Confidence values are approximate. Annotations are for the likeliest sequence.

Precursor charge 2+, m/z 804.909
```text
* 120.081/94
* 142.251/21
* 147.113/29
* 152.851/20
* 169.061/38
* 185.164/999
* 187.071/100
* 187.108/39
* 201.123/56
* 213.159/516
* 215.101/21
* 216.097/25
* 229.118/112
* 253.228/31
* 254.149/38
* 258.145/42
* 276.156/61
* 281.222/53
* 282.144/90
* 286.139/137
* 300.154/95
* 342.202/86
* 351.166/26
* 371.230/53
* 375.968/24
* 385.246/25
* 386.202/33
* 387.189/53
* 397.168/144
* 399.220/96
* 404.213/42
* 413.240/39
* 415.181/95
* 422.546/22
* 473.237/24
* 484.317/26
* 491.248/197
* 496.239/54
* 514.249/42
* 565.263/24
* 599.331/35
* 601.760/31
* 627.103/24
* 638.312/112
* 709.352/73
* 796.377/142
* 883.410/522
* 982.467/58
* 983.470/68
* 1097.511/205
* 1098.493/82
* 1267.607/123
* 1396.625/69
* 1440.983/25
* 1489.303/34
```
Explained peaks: 147.113 y1 +K; 276.156 y2 +E; 404.213 y3 +Q; 491.248 y4 +S; 638.312 y5 +F; 709.352 y6 +A; 796.377 y7 +S; 883.410 y8 +S; 982.467 y9 +V; 1097.511 y10 +D; 1267.607 y12 +GL; 213.159 b2 +IV; 342.202 b3 +E; 399.220 b4 +G; 258.145 y2-H2O; 386.202 y3-H2O; 387.189 y3-NH3; 473.237 y4-H2O; 185.164 a2; 371.230 a4; 169.061 int(EG-H2O); 187.071 int(EG); 187.108 int(VS); 201.123 int(VE-CO); 215.101 int(DV); 216.097 int(SQ); 229.118 int(VE); 282.144 int(EGL-H2O); 286.139 int(VEG); 300.154 int(EGL); 415.181 int(EGLD); 120.081 imm(F); 983.470 y9 M+1
Suggested sequence: IVEGLDVSSAFSQEK
Match probability: 0.99
Close rivals: nothing close
Modifications: none | Theoretical neutral mass: 1607.8043 Da | Backbone bonds with an ion: 13 of 14 | Observed mass: 1607.803 Da

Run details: Enzymatic digestion was performed using trypsin. MS instrument: Q Exactive. Peaks come from MaxQuant's processed lists, in which most multiply charged fragments are given as 1+.